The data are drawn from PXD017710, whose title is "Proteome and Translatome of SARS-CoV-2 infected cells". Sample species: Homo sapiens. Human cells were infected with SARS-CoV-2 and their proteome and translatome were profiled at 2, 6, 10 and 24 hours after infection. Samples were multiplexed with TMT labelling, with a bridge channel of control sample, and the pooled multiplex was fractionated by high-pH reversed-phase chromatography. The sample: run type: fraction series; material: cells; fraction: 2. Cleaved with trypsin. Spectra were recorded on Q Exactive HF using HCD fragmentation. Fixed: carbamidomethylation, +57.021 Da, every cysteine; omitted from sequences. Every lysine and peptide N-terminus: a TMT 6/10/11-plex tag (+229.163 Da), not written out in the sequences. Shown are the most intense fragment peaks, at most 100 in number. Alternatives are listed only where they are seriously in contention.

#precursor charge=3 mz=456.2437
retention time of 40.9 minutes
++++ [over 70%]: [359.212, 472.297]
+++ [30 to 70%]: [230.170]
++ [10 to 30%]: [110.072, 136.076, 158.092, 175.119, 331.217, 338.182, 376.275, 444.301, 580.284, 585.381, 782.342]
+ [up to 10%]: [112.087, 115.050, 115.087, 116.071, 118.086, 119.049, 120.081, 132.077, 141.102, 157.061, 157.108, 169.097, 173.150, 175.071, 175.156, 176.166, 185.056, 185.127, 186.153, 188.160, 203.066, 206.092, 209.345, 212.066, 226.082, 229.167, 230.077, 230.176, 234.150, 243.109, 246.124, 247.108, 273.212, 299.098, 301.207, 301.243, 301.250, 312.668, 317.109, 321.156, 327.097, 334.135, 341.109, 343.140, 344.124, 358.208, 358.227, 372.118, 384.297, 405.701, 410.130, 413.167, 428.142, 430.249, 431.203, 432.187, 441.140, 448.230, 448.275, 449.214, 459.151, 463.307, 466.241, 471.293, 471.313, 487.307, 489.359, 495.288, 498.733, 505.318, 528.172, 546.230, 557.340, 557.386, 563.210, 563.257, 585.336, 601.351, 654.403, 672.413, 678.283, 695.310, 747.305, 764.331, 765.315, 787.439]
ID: ELISDNQYR
Assignment confidence: 0.99
Modified residues: only the fixed ones; Chemical formula: C56[13C]4H96N15[15N]O20; Calculated monoisotopic mass: 1365.7091 Da; Taxon: Homo sapiens; Order not fixed by the main ion series: none
Marked peaks: 175.119 [y1], 338.182 [y2], 466.241 [y3], 580.284 [y4], 695.310 [y5], 782.342 [y6], 359.212 [b1], 472.297 [b2], 585.381 [b3], 672.413 [b4], 787.439 [b5], 157.108 [y1-H2O], 158.092 [y1-NH3], 321.156 [y2-NH3], 448.230 [y3-H2O], 449.214 [y3-NH3], 563.257 [y4-NH3], 678.283 [y5-NH3], 764.331 [y6-H2O], 765.315 [y6-NH3], 654.403 [b4-H2O], 331.217 [a1], 444.301 [a2], 557.386 [a3], 175.071 [int SD-CO], 185.056 [int SD-H2O], 203.066 [int SD], 230.077 [int DN], 243.109 [int NQ], 299.098 [int SDN-H2O], 317.109 [int SDN], 112.087 [Imm-R-NH3], 136.076 [Imm-Y], 230.170 [intact tag]